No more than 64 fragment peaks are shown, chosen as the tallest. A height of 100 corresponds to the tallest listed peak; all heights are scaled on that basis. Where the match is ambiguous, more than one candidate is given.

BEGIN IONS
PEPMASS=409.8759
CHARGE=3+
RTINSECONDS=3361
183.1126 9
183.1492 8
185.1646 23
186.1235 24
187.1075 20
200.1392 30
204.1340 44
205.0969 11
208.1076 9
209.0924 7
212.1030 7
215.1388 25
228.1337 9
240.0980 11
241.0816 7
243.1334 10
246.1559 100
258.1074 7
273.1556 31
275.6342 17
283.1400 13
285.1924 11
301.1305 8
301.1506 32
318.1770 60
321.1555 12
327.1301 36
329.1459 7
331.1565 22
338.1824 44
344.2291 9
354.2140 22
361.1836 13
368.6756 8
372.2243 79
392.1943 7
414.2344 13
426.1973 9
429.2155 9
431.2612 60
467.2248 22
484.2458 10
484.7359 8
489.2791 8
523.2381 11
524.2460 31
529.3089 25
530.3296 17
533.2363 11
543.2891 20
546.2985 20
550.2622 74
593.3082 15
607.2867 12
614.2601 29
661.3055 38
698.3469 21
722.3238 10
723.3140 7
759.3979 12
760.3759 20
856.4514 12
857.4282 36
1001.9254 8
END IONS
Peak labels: 246.1559 y2 +AR, 361.1836 y3 +D, 524.2460 y4 +Y, 661.3055 y5 +H, 331.1565 y5^2, 760.3759 y6 +V, 857.4282 y7 +P, 429.2155 y7^2, 243.1334 b2 +LE, 484.2458 y8-H2O^2, 484.7359 y8-NH3^2, 215.1388 a2
Top candidate: LEQPVHYDAR, 99%
Modifications: none; Theoretical neutral mass: 1226.6044 Da; Precursor error: +1.2 ppm; Bond coverage: 7 of 9; Protein match: Helicase HerA central domain-containing protein (CT1094, Q8KDF6); Measured neutral mass: 1226.606 Da
Probable second peptide in the scan: SGKVPGGDVINGK/3 at m/z 409.89, with 204.1340 y2, 273.1556 b3, 318.1770 y3, 372.2243 b4, 431.2612 y4, 530.3296 y5, 698.3469 b8, 759.3979 y8, 856.4514 y9

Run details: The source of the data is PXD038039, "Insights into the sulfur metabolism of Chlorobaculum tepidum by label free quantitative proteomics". The biological source of the sample is Chlorobaculum tepidum TLS. Sample conditions: material: whole cell lysate; time: 40 hours post incubation. Enzyme: trypsin. Which fragmentation method? HCD.